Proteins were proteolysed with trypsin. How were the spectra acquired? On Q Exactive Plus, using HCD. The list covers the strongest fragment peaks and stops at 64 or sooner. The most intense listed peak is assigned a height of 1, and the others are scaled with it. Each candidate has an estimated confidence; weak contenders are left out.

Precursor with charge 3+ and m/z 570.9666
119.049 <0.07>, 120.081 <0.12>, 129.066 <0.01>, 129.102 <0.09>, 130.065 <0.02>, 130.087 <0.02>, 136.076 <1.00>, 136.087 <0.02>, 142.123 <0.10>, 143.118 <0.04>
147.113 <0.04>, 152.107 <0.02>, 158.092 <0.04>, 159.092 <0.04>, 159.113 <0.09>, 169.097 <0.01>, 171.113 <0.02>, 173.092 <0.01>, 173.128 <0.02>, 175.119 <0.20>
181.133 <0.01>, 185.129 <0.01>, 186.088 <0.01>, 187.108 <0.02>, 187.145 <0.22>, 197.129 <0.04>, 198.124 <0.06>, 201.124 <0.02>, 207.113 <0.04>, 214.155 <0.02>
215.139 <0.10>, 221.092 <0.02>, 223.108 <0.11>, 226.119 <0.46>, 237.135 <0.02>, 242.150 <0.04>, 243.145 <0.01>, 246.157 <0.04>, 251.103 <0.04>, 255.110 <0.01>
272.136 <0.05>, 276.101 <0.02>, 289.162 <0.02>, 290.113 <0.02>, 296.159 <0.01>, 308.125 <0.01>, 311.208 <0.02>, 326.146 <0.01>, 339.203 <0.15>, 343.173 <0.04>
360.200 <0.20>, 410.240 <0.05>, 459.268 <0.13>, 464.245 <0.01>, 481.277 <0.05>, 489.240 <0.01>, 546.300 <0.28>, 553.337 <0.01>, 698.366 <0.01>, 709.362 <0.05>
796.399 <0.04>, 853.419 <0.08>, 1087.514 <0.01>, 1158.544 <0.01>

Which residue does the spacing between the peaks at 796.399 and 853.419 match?
Observed 57.020, residue mass 57.021, matched to glycine (G).

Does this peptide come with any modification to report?
No.

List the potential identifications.
LTPQISAFGSYSVANR (prob. 99%)

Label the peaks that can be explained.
{"136.076": "imm Y", "226.119": "int(PQ)", "546.300": "y5", "187.145": "a2", "360.200": "y3", "175.119": "y1", "339.203": "int(PQI)", "459.268": "y4", "120.081": "imm F", "223.108": "int(SY-28)", "215.139": "b2", "159.113": "int(SV-28)", "853.419": "y8", "198.124": "int(PQ-28)", "709.362": "y6", "272.136": "y2-17", "251.103": "int(SY)", "796.399": "y7", "242.150": "int(QI)", "343.173": "y3-17", "197.129": "b2-18", "143.118": "int(VA-28)", "158.092": "y1-17", "290.113": "int(GSY-18)", "289.162": "y2", "187.108": "int(SV)", "171.113": "int(VA)", "214.155": "int(QI-28)", "201.124": "int(IS)", "173.128": "int(IS-28)", "186.088": "int(AN)", "1158.544": "y11", "553.337": "b5", "308.125": "int(GSY)", "169.097": "int(SV-18)"}

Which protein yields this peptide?
TonB-dependent receptor (LMG27198_07800, A0A9W6GRV6, Methylocystis echinoides), residues 531 to 546.

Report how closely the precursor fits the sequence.
The error is +2.5 ppm, given a calculated m/z of 570.9652.